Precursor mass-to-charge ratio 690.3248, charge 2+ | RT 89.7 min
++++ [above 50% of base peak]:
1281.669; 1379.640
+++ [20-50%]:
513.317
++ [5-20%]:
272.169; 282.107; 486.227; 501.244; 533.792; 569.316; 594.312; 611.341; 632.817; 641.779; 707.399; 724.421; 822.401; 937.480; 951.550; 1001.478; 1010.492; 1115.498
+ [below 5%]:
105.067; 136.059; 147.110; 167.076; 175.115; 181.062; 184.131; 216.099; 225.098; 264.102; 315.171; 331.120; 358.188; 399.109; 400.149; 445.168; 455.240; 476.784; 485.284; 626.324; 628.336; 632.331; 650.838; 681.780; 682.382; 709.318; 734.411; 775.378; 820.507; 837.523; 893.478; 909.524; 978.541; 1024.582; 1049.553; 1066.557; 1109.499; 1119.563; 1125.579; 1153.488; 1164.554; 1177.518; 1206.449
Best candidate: SQDNILGS(ph)GRPR
Conf.: 99%
Molecular formula: C52H91N20O22P | Matched intensity: 36% | Bonds covered: 7 of 11 | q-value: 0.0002 | Observed mass: 1378.635 Da
Ions assigned: 175.115 is y(1), 272.169 is y(2), 709.318 is y(6), 822.401 is y(7), 1164.554 is y(10), 216.099 is b(2), 331.120 is b(3), 445.168 is b(4), 611.341 is y(6)-H3PO4, 724.421 is y(7)-H3PO4, 951.550 is y(9)-H3PO4, 1066.557 is y(10)-H3PO4, 533.792 is y(10)-H3PO4^2, 1010.492 is b(10)-H3PO4, 1379.640 is precursor

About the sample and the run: Sample conditions: organism: Physcomitrella patens. Enzymatic digestion was performed using trypsin. Spectrometer: TripleTOF 5600.